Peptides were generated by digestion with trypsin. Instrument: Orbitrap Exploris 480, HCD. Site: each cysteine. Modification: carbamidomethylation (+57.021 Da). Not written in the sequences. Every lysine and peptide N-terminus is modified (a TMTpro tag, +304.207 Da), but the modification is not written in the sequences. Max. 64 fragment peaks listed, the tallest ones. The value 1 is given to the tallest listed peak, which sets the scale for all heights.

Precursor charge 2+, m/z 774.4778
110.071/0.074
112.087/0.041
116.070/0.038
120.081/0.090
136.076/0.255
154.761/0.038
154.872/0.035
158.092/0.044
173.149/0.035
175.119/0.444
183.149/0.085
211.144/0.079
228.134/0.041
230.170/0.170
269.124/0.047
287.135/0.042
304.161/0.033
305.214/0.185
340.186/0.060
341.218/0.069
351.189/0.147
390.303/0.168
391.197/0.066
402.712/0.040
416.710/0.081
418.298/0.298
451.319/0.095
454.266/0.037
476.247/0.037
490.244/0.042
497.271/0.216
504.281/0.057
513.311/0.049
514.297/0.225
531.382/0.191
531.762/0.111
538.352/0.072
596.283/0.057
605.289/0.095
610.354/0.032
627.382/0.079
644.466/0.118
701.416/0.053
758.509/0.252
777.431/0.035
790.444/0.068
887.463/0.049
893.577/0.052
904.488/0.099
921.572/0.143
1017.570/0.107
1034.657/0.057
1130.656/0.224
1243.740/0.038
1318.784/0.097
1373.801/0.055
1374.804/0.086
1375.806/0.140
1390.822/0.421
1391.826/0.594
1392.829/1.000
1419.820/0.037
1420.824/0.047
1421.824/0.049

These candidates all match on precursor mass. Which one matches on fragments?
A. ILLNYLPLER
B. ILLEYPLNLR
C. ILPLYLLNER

Choice A (ILLNYLPLER). Number of matched b and y ions: 14 for A, 7 for B and 6 for C.

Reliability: 0.99
Peaks accounted for:
175.119 → y1
304.161 → y2
514.297 → y4
627.382 → y5
790.444 → y6
904.488 → y7
1017.570 → y8
1130.656 → y9
418.298 → b1
531.382 → b2
644.466 → b3
758.509 → b4
921.572 → b5
1034.657 → b6
158.092 → y1-17
287.135 → y2-17
497.271 → y4-17
610.354 → y5-17
887.463 → y7-17
390.303 → a1
893.577 → a5
340.186 → internal PLE
341.218 → internal LLN
391.197 → internal LNY
504.281 → internal LLNY
112.087 → imm. R-17
136.076 → imm. Y
305.214 → cleaved tag